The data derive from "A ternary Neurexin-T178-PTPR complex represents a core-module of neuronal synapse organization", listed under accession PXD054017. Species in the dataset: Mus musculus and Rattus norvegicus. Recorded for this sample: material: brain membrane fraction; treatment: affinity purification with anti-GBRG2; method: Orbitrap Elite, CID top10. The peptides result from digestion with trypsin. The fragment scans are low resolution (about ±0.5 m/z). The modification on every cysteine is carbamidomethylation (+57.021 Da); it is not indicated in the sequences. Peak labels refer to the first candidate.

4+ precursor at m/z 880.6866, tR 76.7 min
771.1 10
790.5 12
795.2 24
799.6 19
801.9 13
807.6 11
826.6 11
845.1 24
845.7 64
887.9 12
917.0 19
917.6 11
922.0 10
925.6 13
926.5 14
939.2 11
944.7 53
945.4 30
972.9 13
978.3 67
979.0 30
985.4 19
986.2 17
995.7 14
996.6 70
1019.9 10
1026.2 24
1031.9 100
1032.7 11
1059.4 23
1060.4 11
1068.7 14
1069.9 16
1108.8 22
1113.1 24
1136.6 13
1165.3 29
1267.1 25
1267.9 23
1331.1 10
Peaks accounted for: 790.5: y6, 887.9: b16++ or y25+++, 917.0: y18++, 944.7: y27+++, 978.3: y8 or y28+++, 985.4: y19++, 1031.9: y29+++, 1059.4: y20++, 1108.8: y21++, 1165.3: y22++, 1267.1: y24++, 1331.1: y25++
Interpretation: LADQCTGLQGFLVFHSFGGGTGSGFTSLLM(ox)ERL
Probability correct: 90%
Other contenders: n/a
Modified residues: oxidation on M30
Chemical formula: C156H239N41O48S2
Precursor error: +6.0 ppm
Share of listed intensity explained: 41%
Measured neutral mass: 3518.717 Da
Residues whose order the peaks leave open: L1-Q4, C5-T6, G7-L8, G10-F11, S16-S27, L28-L33